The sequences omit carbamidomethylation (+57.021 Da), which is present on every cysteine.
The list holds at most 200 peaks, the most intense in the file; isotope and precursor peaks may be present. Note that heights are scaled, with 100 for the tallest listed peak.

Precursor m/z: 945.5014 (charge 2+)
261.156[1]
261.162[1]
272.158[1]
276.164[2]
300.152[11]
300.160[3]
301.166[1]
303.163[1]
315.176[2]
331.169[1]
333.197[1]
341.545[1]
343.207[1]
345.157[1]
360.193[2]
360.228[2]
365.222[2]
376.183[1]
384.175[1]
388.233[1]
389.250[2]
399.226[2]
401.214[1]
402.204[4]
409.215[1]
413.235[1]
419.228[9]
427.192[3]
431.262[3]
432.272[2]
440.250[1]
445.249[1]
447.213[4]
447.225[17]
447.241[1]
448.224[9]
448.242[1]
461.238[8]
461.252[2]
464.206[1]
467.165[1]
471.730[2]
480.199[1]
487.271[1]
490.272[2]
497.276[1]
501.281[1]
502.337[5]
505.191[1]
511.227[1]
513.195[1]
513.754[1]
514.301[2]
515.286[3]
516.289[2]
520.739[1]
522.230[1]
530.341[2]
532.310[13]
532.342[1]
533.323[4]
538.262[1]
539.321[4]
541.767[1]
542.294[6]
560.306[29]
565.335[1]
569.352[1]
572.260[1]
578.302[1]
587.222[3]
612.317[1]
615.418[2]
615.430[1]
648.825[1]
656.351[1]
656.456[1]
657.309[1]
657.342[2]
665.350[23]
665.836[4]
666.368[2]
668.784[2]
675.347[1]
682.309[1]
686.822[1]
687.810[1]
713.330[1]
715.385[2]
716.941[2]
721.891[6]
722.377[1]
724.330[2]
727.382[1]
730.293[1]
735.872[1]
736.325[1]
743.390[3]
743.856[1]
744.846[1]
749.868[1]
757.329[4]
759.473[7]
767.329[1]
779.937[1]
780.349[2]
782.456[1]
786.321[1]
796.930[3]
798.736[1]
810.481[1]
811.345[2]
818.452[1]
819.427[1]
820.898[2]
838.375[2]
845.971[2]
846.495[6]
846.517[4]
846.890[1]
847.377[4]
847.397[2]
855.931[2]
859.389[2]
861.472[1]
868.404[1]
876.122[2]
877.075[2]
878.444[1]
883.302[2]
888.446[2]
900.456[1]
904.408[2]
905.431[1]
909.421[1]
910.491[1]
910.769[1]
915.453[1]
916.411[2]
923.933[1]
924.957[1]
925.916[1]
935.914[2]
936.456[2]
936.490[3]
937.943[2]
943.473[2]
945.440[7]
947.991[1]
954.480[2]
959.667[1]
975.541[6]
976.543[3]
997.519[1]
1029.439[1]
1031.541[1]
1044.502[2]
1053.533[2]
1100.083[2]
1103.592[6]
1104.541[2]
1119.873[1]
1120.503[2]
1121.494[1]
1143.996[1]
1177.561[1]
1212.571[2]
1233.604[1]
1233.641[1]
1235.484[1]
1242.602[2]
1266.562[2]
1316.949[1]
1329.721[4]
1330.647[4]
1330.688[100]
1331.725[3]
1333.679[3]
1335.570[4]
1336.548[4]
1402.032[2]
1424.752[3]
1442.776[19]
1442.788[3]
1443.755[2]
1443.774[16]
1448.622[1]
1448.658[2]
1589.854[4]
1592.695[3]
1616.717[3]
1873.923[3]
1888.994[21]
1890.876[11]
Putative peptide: AEVFLPEQESGSLILTR as its M+1 isotope, 85%; anything else, 15%
Molecular formula: C84H137N21O28
Backbone bonds with an ion: 11 of 16
Ion assignments:
272.158 a3
276.164 y2
300.152 b3
360.228 internal-VFL
376.183 internal-EVF
389.250 y3
419.228 a4
447.225 b4
448.224 b4 isotope
502.337 y4
532.310 a5
542.294 b5-H2O
560.306 b5
615.418 y5
656.351 y12-H2O++
665.350 y12++
721.891 y13++
759.473 y7
846.495 y8
936.490 parent-NH3++
975.541 y9
976.543 y9 isotope
1103.592 y10
1329.721 y12
1424.752 y13-H2O
1442.788 y13
1589.854 y14
1888.994 parent

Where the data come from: The origin of the sample is Chryseobacterium nematophagum. Experimental condition: material: culture supernatant (secreted proteins); time: overnight culture; extract: TCA precipitation. The enzyme used for digestion was trypsin. Acquisition was done on timsTOF HT.